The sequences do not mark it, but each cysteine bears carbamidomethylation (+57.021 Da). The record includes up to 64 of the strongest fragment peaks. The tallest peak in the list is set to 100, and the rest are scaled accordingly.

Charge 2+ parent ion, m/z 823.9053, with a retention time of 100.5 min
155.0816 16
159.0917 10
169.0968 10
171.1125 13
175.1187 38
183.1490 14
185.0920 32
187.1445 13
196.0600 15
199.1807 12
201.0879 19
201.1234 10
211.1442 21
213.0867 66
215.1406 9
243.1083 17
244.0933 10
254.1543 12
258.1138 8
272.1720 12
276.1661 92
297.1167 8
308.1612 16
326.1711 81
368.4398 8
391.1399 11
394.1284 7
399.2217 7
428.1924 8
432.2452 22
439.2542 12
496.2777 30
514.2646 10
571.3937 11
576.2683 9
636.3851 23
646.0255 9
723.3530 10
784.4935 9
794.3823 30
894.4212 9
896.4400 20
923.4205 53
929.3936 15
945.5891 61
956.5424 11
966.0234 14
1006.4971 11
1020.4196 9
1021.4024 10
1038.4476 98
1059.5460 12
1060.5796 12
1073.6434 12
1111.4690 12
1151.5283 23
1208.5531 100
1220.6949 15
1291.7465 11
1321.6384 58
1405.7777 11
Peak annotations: y1 (175.1187), y2 (276.1661), y5 (576.2683), y7 (794.3823), y8 (923.4205), y9 (1038.4476), y10 (1151.5283), y11 (1208.5531), y12 (1321.6384), b2 (213.0867), b3 (326.1711), b4 (439.2542), b5 (496.2777), b3-H2O (308.1612), a2 (185.0920), LG internal (171.1125), PI-CO internal (183.1490), EA internal (201.0879), PI internal (211.1442), LGLN(deam) internal (399.2217)
Match: DPILGLN(deam)EAFNADTR [near certain]
Modifications: deamidation on N7
Chemical formula: C71H111N19O26
Theoretical neutral mass: 1645.7948 Da
Precursor mass error: +0.8 ppm
Cleavages seen: 10 of 14
Protein: Aminotransferase (tyrB, Q1LPM2)
Species: Cupriavidus metallidurans
Neutral mass: 1645.796 Da

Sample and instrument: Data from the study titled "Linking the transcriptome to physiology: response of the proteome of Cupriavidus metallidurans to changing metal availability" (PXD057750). Sample species: Cupriavidus metallidurans CH34. Conditions of this sample: medium: Tris-buffered mineral salt medium with sodium gluconate. The proteins were cleaved with trypsin. Fragmentation: HCD; instrument: Orbitrap Exploris 480.